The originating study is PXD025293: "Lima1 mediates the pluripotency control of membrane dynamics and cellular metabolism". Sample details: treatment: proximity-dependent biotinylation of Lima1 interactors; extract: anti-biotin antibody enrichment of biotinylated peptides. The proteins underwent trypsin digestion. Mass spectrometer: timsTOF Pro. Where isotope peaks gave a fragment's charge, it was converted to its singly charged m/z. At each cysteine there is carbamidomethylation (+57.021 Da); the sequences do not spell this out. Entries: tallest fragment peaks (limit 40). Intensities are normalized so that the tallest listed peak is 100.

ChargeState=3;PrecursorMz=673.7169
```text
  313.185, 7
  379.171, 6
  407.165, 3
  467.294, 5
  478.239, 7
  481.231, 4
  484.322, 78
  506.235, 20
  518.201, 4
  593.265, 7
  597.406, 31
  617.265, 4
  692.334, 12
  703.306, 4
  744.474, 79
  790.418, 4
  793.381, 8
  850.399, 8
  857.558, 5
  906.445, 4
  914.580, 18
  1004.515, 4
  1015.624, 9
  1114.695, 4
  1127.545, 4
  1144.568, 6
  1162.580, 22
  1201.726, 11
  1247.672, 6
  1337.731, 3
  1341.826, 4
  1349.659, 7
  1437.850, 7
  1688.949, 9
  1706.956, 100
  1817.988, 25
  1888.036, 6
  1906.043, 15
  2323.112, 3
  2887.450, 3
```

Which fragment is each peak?
- y4, 484.32
- y5 +L, 597.41
- y6 +F, 744.47
- y7 +I, 857.56
- y8 +G, 914.58
- y9 +T, 1015.62
- y10 +V, 1114.70
- y11 +S, 1201.73
- y13 +HV, 1437.85
- y16 +PGD, 1706.96
- y18 +AQ, 1906.04
- b3 +IAQ, 313.19
- b10, 1004.52
- b12 +TG, 1162.58
- y4-NH3, 467.29
- y16-H2O, 1688.95
- y17-NH3, 1817.99
- y18-H2O, 1888.04
- b12-H2O, 1144.57
- int. PGDH, 407.17
- int. PGDHV, 506.24
- int. PGDHVS, 593.27

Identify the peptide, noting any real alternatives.
1. IAQPGDHVSVTGIFLPVLR (confidence 99%)

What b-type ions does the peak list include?
b3, b10 and b12.

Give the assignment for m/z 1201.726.
m/z 1201.726 is y11: the last 11 residues (SVTGIFLPVLR), charge 1+.